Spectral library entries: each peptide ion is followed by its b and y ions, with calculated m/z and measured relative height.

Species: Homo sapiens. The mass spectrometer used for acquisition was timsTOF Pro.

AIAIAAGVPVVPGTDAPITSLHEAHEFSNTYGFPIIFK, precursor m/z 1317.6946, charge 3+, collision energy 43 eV
440.287 = 0.20 [b5] | 511.324 = 0.52 [b6] | 568.345 = 0.63 [b7] | 667.414 = 1.00 [b8]
962.603 = 0.33 [b11] | 1333.203 = 0.49 [b27^2+] | 1433.740 = 0.10 [b29^2+] | 1495.240 = 0.37 [y27^2+]
1642.835 = 0.26 [y30^2+]

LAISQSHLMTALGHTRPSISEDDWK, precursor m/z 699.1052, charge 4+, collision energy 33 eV
333.192 = 0.08 [y2] | 369.201 = 1.00 [b7^2+] | 385.245 = 0.35 [b4] | 448.219 = 0.34 [y3]
541.787 = 0.41 [b10^2+] | 764.363 = 0.19 [y13^2+] | 850.478 = 0.20 [b8] | 972.468 = 0.08 [y17^2+]
979.437 = 0.09 [y8]

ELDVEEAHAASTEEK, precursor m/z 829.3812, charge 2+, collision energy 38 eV
358.161 = 0.95 [b3] | 405.198 = 0.50 [y3] | 457.229 = 0.24 [b4] | 506.246 = 0.64 [y4]
586.272 = 0.32 [b5] | 593.278 = 0.32 [y5] | 664.315 = 0.58 [y6] | 735.352 = 0.67 [y7]
786.352 = 0.35 [b7] | 872.411 = 0.67 [y8] | 943.448 = 0.36 [y9] | 1072.491 = 0.38 [y10]
1201.533 = 1.00 [y11] | 1382.607 = 0.32 [b13]

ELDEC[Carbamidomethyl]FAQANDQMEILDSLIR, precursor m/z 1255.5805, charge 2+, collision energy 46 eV
288.203 = 0.16 [y2] | 401.287 = 0.40 [y3] | 488.319 = 0.69 [y4] | 603.346 = 1.00 [y5]
647.234 = 0.12 [b5] | 716.430 = 0.50 [y6] | 794.303 = 0.52 [b6] | 829.514 = 0.35 [y7]
865.340 = 0.13 [b7] | 958.557 = 0.48 [y8] | 993.398 = 0.66 [b8] | 1064.435 = 0.23 [b9]
1217.656 = 0.11 [y10] | 1446.726 = 0.34 [y12]

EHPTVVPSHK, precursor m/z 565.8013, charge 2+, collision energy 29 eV
267.109 = 0.56 [b2] | 284.172 = 0.25 [y2] | 364.162 = 0.54 [b3] | 371.204 = 0.45 [y3]
468.257 = 1.00 [y4] | 564.278 = 0.36 [b5] | 567.325 = 0.60 [y5] | 663.346 = 0.58 [b6]
666.393 = 0.25 [y6] | 767.441 = 0.27 [y7] | 864.494 = 0.60 [y8]

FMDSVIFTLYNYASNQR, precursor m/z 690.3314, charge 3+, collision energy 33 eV
279.116 = 0.16 [b2] | 303.178 = 0.48 [y2] | 394.143 = 0.20 [b3] | 417.220 = 0.31 [y3]
426.702 = 0.34 [y7^2+] | 504.252 = 1.00 [y4] | 508.233 = 0.46 [y8^2+] | 575.290 = 0.91 [y5]
580.244 = 0.08 [b5] | 693.328 = 0.34 [b6] | 738.353 = 0.35 [y6] | 838.426 = 0.24 [y14^2+]
840.396 = 0.27 [b7] | 852.396 = 0.59 [y7] | 941.444 = 0.51 [b8] | 1015.459 = 0.20 [y8]
1128.543 = 0.08 [y9] | 1229.591 = 0.16 [y10]

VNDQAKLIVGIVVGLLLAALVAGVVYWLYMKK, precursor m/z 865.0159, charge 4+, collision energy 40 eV
457.204 = 0.51 [b4] | 491.290 = 0.42 [b9^2+] | 519.801 = 0.80 [b10^2+] | 569.312 = 0.39 [y4]
576.343 = 0.64 [b11^2+] | 625.877 = 1.00 [b12^2+] | 675.411 = 0.52 [b13^2+] | 679.370 = 0.47 [y11^2+]
703.922 = 0.45 [b14^2+] | 769.420 = 0.53 [b7] | 820.965 = 0.39 [y14^2+] | 856.484 = 0.62 [y15^2+]
868.475 = 0.23 [y6] | 882.504 = 0.41 [b8] | 913.026 = 0.39 [y16^2+] | 969.568 = 0.21 [y17^2+]
981.573 = 0.40 [b9] | 1031.538 = 0.22 [y7] | 1038.594 = 0.49 [b10] | 1104.155 = 0.10 [y20^2+]
1130.607 = 0.22 [y8] | 1153.689 = 0.11 [y21^2+] | 1250.747 = 0.42 [b12] | 1357.734 = 0.55 [y11]
1406.837 = 0.22 [b14]

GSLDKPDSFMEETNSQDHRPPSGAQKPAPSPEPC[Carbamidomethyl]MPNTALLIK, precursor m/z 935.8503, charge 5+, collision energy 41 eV
258.145 = 1.00 [b3] | 260.197 = 0.61 [y2] | 373.172 = 0.33 [b4] | 435.276 = 0.60 [y8^2+]
501.267 = 0.13 [b5] | 557.402 = 0.55 [y5] | 629.338 = 0.50 [y11^2+] | 658.450 = 0.23 [y6]
742.386 = 0.97 [y13^2+] | 772.493 = 0.48 [y7] | 834.428 = 0.55 [y15^2+] | 869.545 = 0.45 [y8]
947.447 = 0.52 [b9] | 1000.586 = 0.46 [y9] | 1078.487 = 0.52 [b10] | 1082.069 = 0.13 [y20^2+]
1251.148 = 0.35 [y24^2+] | 1257.669 = 0.23 [y11] | 1469.175 = 0.12 [b27^2+] | 1483.765 = 0.12 [y13]

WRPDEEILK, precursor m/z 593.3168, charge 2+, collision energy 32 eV
260.197 = 0.52 [y2] | 343.188 = 0.50 [b2] | 373.281 = 0.39 [y3] | 502.324 = 0.42 [y4]
555.267 = 0.36 [b4] | 631.366 = 0.79 [y5] | 684.310 = 0.81 [b5] | 746.393 = 0.35 [y6]
813.353 = 1.00 [b6] | 843.446 = 0.75 [y7] | 926.437 = 0.52 [b7] | 1039.521 = 0.17 [b8]

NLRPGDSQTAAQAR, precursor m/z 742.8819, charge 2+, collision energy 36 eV
384.235 = 0.80 [b3] | 617.337 = 0.43 [y6] | 653.337 = 1.00 [b6] | 832.427 = 0.67 [y8]
1040.512 = 0.53 [b10] | 1101.528 = 0.45 [y11]

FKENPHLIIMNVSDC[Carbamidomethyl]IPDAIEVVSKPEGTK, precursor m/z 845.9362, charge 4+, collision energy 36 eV
276.171 = 0.21 [b2] | 305.182 = 0.29 [y3] | 377.188 = 0.27 [b6^2+] | 405.213 = 0.09 [b3]
423.240 = 0.35 [y8^2+] | 433.730 = 0.56 [b7^2+] | 434.225 = 0.20 [y4] | 472.774 = 0.48 [y9^2+]
490.272 = 0.64 [b8^2+] | 519.256 = 0.40 [b4] | 531.277 = 0.79 [y5] | 537.295 = 0.68 [y10^2+]
546.814 = 0.71 [b9^2+] | 593.838 = 0.73 [y11^2+] | 612.334 = 0.50 [b10^2+] | 616.309 = 0.40 [b5]
629.356 = 0.38 [y12^2+] | 659.372 = 0.22 [y6] | 669.355 = 0.68 [b11^2+] | 686.870 = 0.29 [y13^2+]
718.890 = 0.84 [b12^2+] | 735.396 = 1.00 [y14^2+] | 746.404 = 0.46 [y7] | 753.368 = 0.54 [b6]
762.406 = 0.37 [b13^2+] | 791.938 = 0.53 [y15^2+] | 819.919 = 0.43 [b14^2+] | 845.473 = 0.28 [y8]
866.452 = 0.20 [b7] | 871.953 = 0.41 [y16^2+] | 899.934 = 0.64 [b15^2+] | 929.467 = 0.43 [y17^2+]
944.541 = 0.14 [y9] | 956.476 = 0.45 [b16^2+] | 972.983 = 0.67 [y18^2+] | 979.536 = 0.20 [b8]
1005.003 = 0.23 [b17^2+] | 1022.517 = 0.22 [y19^2+] | 1073.584 = 0.36 [y10] | 1079.538 = 0.43 [y20^2+]
1092.620 = 0.35 [b9] | 1098.035 = 0.22 [b19^2+] | 1154.577 = 0.23 [b20^2+] | 1201.601 = 0.34 [y22^2+]
1223.661 = 0.20 [b10] | 1314.685 = 0.41 [y24^2+] | 1337.703 = 0.20 [b11]

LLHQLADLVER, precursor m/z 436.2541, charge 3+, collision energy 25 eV
304.162 = 0.35 [y2] | 364.234 = 0.38 [b3] | 396.224 = 0.16 [b7^2+] | 403.230 = 0.78 [y3]
408.235 = 0.04 [y7^2+] | 492.293 = 0.37 [b4] | 516.314 = 1.00 [y4] | 540.793 = 0.19 [y9^2+]
597.336 = 0.22 [y10^2+] | 605.377 = 0.36 [b5] | 631.341 = 0.89 [y5] | 676.414 = 0.05 [b6]
702.378 = 0.25 [y6] | 791.441 = 0.32 [b7] | 815.462 = 0.09 [y7] | 943.521 = 0.11 [y8]

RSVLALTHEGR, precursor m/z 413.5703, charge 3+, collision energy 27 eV
232.140 = 0.71 [y2] | 264.169 = 0.58 [b5^2+] | 300.148 = 0.23 [y5^2+] | 343.209 = 0.64 [b3]
361.183 = 0.47 [y3] | 392.209 = 0.72 [y7^2+] | 456.293 = 0.58 [b4] | 498.242 = 0.70 [y4]
504.285 = 0.34 [b9^2+] | 527.330 = 0.73 [b5] | 599.290 = 1.00 [y5] | 640.414 = 0.55 [b6]
712.374 = 0.32 [y6] | 741.462 = 0.19 [b7]